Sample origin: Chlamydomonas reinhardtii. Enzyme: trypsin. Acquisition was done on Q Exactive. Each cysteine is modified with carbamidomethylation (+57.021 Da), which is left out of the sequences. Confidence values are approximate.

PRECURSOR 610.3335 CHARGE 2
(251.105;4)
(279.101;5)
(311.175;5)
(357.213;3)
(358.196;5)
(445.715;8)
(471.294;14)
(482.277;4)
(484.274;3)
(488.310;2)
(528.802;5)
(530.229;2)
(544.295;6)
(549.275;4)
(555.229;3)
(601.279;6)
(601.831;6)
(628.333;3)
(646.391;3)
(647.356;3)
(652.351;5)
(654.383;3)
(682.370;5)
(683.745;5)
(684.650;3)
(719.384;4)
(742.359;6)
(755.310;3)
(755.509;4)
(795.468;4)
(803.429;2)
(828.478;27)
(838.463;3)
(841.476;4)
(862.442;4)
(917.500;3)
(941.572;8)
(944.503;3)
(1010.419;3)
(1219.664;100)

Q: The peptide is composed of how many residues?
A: Its length is 10 residues.

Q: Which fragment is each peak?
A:
- parent, 1219.664
- y7, 828.478
- y8(2+), 471.294
- y8, 941.572
- b2, 279.101
- y9(2+), 528.802
- a2, 251.105
- y6-18(2+), 357.213
- b8, 944.503
- y4, 488.310

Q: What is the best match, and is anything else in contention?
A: YDLPKDVLEK
Chance of being right: 99%
Other contenders: none found

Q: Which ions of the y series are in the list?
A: y4, y7, y8 and y9.

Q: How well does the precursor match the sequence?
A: The calculated m/z equals 610.3321; accordingly, the error equals +2.3 ppm.